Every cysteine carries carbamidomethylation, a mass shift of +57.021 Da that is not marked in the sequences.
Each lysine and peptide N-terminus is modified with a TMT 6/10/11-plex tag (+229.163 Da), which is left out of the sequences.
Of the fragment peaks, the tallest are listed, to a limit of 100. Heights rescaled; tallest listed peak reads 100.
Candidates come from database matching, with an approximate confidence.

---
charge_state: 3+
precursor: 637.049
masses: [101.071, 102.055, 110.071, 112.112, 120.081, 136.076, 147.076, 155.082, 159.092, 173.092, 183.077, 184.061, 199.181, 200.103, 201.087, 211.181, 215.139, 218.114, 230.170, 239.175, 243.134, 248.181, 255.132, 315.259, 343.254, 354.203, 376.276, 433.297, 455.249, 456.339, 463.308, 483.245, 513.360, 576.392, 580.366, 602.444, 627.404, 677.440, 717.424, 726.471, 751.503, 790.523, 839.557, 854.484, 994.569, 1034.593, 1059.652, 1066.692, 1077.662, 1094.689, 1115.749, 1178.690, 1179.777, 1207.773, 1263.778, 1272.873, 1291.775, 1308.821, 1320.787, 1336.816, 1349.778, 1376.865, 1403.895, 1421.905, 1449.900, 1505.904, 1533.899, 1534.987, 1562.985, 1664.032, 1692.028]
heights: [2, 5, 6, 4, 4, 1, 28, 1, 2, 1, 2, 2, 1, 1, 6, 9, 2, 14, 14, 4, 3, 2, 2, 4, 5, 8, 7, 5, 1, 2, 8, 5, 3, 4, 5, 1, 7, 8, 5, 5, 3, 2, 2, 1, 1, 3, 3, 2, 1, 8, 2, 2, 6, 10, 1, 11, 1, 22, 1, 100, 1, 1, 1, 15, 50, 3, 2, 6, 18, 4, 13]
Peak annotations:
mz,ion
147.076,y1 +Q
218.114,y2 +A
343.254,b1 +I
513.360,b3 +GL
433.297,b6++ +VRP
1094.689,b9 +GTA
1207.773,b10 +L
1336.816,b11 +E
1449.900,b12 +L
1562.985,b13 +L
1692.028,b14 +E
200.103,y2-H2O
201.087,y2-NH3
751.503,b5-NH3
1077.662,b9-NH3
315.259,a1
1066.692,a9
1179.777,a10
1308.821,a11
1421.905,a12
1534.987,a13
1664.032,a14
155.082,PG internal
173.092,TA internal
215.139,LE-CO internal
243.134,LE internal
101.071,immonium Q
102.055,immonium E
230.170,tag ion
First choice: IGLVRPGTALELLEAQ (confidence 0.98)
Formula: C83[13C]4H150N21[15N]O25
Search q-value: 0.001
Protein match: Desmoplakin (DSP, P15924)

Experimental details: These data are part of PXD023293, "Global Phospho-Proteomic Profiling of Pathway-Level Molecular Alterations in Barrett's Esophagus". Species of origin: Homo sapiens. Sample conditions: material: esophageal biopsy; multiplexed: Barrett's esophagus, paired adjacent normal and non-Barrett's control biopsies. Proteolysis: trypsin. The measurements were made on Q Exactive HF-X. The peak lists were processed by MaxQuant, which moves fragments of known charge to their 1+ m/z.